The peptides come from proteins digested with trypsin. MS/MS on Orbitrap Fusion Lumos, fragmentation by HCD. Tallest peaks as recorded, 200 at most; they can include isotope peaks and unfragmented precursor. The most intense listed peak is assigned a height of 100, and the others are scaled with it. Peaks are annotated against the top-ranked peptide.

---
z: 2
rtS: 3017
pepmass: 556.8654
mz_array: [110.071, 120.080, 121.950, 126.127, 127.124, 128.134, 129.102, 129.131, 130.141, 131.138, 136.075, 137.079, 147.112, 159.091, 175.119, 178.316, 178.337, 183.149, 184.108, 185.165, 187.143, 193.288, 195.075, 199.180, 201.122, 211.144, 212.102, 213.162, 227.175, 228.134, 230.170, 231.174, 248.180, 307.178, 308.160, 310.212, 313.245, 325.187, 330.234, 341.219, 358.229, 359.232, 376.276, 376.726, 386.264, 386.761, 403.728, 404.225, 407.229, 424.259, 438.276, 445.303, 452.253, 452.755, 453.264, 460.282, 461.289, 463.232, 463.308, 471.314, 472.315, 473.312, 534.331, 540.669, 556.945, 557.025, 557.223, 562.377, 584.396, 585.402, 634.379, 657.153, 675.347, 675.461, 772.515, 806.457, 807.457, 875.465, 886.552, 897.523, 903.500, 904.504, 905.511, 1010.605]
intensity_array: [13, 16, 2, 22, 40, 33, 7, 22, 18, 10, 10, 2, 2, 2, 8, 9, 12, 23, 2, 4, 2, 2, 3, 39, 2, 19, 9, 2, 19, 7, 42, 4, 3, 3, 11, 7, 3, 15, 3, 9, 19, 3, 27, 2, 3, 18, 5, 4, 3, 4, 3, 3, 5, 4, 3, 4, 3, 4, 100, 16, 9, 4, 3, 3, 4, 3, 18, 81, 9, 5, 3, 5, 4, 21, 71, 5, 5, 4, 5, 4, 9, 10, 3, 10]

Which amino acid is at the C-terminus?
It is lysine (K).

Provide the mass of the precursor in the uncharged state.
Neutral mass: 1111.716 Da; formula: (m/z − 1.00728) × 2.

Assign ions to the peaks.
376.276 (y1); 463.308 (y2); 562.377 (y3); 675.461 (y4); 772.515 (y5); 386.761 (y5++); 886.552 (y6); 227.175 (b2); 341.219 (b3); 438.276 (b4); 445.303 (y2-H2O); 534.331 (b5-NH3); 199.180 (a2); 183.149 (internal PL-CO); 184.108 (internal NP-CO); 185.165 (internal LV-CO); 211.144 (internal PL); 212.102 (internal NP); 213.162 (internal LV); 228.134 (internal LN); 310.212 (internal PLV); 325.187 (internal LNP); 424.259 (internal NPLV); 230.170 (cleaved tag); 126.127 (tag reporter); 127.124 (tag reporter); 128.134 (tag reporter); 129.131 (tag reporter); 130.141 (tag reporter); 131.138 (tag reporter); 231.174 (cleaved tag isotope)

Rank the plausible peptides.
  LLNPLVSK[+229.1629]: 0.90
  ILNPLVSK[+229.1629]: 0.05
The I/L forms fit the peaks equally well.

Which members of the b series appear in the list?
b2, b3 and b4.

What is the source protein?
Nucleolar protein 10 (NOL10, Q9BSC4), residues 505 to 512 (not unique: other genes encoding it, 1).